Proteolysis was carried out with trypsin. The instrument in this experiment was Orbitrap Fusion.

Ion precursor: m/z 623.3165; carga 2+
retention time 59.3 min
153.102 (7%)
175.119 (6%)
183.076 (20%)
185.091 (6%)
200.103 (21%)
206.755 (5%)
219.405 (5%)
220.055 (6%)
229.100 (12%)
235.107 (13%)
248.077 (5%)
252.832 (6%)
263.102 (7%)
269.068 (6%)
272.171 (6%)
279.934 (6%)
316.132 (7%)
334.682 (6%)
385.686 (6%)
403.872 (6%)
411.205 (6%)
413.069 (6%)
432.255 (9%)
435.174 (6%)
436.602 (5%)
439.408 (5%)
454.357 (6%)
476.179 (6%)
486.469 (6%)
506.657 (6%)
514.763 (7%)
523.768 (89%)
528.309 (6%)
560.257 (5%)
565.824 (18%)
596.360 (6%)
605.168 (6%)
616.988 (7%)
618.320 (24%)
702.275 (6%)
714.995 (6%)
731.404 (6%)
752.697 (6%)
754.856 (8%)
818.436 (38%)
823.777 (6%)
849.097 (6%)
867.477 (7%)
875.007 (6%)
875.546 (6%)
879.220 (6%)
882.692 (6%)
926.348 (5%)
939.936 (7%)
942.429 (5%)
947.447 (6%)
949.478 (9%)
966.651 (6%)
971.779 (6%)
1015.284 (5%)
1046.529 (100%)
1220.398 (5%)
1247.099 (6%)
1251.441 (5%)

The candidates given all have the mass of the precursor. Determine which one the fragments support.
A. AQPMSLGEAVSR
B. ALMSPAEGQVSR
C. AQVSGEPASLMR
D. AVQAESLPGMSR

Answer: A

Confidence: 99%
Peak assignments: 175.119 (y_1), 183.076 (b_2-NH3), 200.103 (b_2), 229.100 (PM internal), 316.132 (PMS internal), 432.255 (y_4), 514.763 (y_10-H2O^2), 523.768 (y_10^2), 618.320 (y_6), 731.404 (y_7), 818.436 (y_8), 949.478 (y_9), 1046.529 (y_10)